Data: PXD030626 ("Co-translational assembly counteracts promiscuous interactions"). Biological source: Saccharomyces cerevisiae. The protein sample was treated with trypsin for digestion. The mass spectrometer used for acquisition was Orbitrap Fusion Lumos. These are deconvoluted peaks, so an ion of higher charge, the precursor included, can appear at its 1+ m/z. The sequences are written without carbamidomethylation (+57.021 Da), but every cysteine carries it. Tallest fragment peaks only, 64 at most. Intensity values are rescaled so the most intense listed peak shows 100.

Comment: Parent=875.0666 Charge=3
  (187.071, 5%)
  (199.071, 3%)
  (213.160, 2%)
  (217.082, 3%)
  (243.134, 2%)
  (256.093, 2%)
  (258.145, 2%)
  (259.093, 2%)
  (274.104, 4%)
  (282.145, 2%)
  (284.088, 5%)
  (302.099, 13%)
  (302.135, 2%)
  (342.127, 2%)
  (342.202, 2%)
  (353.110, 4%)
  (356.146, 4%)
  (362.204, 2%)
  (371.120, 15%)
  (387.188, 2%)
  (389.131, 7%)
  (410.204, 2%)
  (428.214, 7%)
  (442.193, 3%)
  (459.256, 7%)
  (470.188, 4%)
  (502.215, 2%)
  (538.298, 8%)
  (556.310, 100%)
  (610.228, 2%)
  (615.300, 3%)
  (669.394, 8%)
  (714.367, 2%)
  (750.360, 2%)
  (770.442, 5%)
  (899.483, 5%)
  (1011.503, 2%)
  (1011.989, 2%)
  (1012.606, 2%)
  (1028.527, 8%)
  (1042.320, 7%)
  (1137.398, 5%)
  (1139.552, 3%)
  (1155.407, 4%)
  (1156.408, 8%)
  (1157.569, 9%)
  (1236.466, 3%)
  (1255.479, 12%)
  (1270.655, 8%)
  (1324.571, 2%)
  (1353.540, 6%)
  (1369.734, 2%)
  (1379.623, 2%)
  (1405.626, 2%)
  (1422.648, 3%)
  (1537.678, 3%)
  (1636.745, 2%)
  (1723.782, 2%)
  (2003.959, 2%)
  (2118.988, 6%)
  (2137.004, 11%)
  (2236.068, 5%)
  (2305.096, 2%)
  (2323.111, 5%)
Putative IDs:
#1 DGESVDASDLLVVLEEETLPPSQK with an iron(III) ion in place of three protons (+52.911 Da) (unlocalised): 90%
Species: Saccharomyces cerevisiae; Measured neutral mass: 2622.178 Da
Peak identities:
ion	m/z
y5	556.310
b4-H2O	371.120
b3	302.099
y10	1157.569
y11	1270.655
y5-H2O	538.298
y9	1028.527
y6	669.394
y4	459.256
b4	389.131
b10	1042.320
b13	1353.540
y8	899.483
b3-H2O	284.088
internal GE	187.071
y7	770.442
b11-H2O	1137.398
a3	274.104
b5-H2O	470.188
b11	1155.407
internal ES-H2O	199.071
internal ES	217.082
b12-H2O	1236.466
y10-H2O	1139.552
internal LE	243.134
y12	1369.734
y3	362.204
y9-NH3	1011.503
internal PPSQ	410.204
y2-NH3	258.145
internal LV	213.160
internal EE	259.093
internal VLE	342.202
y18-NH3	2003.959
internal PPS	282.145
internal SVD	302.135